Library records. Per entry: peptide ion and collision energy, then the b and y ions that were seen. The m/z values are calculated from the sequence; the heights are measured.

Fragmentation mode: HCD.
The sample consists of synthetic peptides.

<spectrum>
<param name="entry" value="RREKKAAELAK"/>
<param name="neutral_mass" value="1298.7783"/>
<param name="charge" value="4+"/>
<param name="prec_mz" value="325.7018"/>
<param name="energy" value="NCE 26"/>
<mz>147.113 218.150 233.486 257.165 280.844 285.677 323.858 331.234 349.725 361.552 385.243 420.762 460.277 485.283 531.314 541.825</mz>
<int>46 45 7 13 28 8 29 27 31 25 29 31 22 100 13 27</int>
<assignment>"y1" "y2" "b5³⁺" "b6³⁺" "b7³⁺" "b4²⁺" "b8³⁺" "y3" "b5²⁺" "b9³⁺" "b6²⁺" "b7²⁺" "y4" "b8²⁺" "y5" "b9²⁺"</assignment>
</spectrum>

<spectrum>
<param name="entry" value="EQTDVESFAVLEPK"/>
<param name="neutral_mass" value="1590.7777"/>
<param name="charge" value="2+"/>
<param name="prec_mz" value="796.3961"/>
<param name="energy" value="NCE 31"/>
<mz>147.113 244.166 258.108 359.156 373.208 474.183 486.292 559.808 573.251 585.361 656.398 702.294 731.875 789.326 803.466 890.498 1007.432 1019.541 1106.500 1118.609 1233.636 1334.684</mz>
<int>9 100 44 6 22 9 35 1 7 20 25 2 1 1 19 53 1 78 1 24 24 43</int>
<assignment>"y1" "y2" "b2" "b3" "y3" "b4" "y4" "y10²⁺" "b5" "y5" "y6" "b6" "y13²⁺" "b7" "y7" "y8" "b9" "y9" "b10" "y10" "y11" "y12"</assignment>
</spectrum>

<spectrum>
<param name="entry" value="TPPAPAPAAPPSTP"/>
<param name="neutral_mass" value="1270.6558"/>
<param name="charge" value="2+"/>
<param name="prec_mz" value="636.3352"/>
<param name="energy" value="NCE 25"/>
<mz>116.071 199.108 217.118 296.160 367.198 401.203 464.250 498.256 535.287 569.293 632.340 703.377 737.383 774.414 871.467 905.473 1055.552 1073.563 1156.600</mz>
<int>46 7 13 1 12 4 1 62 11 3 1 8 5 100 6 2 8 1 27</int>
<assignment>"y1" "b2" "y2" "b3" "b4" "y4" "b5" "y5" "b6" "y6" "b7" "b8" "y8" "b9" "b10" "y10" "b12" "y12" "b13"</assignment>
</spectrum>

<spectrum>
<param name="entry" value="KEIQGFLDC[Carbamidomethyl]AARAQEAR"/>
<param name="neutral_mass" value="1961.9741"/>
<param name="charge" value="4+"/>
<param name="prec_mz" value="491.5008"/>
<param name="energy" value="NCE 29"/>
<mz>175.119 246.156 344.838 371.229 401.220 436.738 499.287 516.754 556.309 574.267 630.809 703.377 732.854</mz>
<int>24 8 3 5 14 24 7 44 22 100 45 23 7</int>
<assignment>"y1" "y2" "y9³⁺" "b3" "y7²⁺" "y8²⁺" "b4" "y9²⁺" "b5" "y10²⁺" "y11²⁺" "b6" "y13²⁺"</assignment>
</spectrum>